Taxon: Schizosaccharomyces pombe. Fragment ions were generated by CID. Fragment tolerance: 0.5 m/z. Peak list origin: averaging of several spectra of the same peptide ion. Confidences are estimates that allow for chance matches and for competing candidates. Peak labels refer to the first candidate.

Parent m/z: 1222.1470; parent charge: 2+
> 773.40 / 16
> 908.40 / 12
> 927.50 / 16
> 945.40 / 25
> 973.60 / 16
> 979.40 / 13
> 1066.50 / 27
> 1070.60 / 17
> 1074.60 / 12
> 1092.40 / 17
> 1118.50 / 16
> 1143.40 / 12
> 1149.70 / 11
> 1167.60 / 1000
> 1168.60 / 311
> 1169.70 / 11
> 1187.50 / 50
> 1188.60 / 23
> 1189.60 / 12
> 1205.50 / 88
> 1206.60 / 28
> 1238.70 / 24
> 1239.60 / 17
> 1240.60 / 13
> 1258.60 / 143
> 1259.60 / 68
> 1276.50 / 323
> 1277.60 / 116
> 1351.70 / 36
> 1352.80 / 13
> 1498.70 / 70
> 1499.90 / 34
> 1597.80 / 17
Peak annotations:
y_6	773.40
b_9	945.40
y_10	1167.60
y_10 isotope	1168.60
b_11-H2O	1187.50
b_11	1205.50
b_11 isotope	1206.60
y_11	1238.70
y_11 isotope	1239.60
b_12-H2O	1258.60
b_12	1276.50
b_12 isotope	1277.60
y_12	1351.70
y_12 isotope	1352.80
y_13	1498.70
Candidate: ASPIDAQYVFLAPPSIEQLEVR
Confidence: probable, 90%
Close rivals: none in contention
Modified residues: none
Monoisotopic mass: 2442.2795 Da
Cleavages seen: 5 of 21
Order not shown by the fragments: A1-V9, P13-I16, E17-R22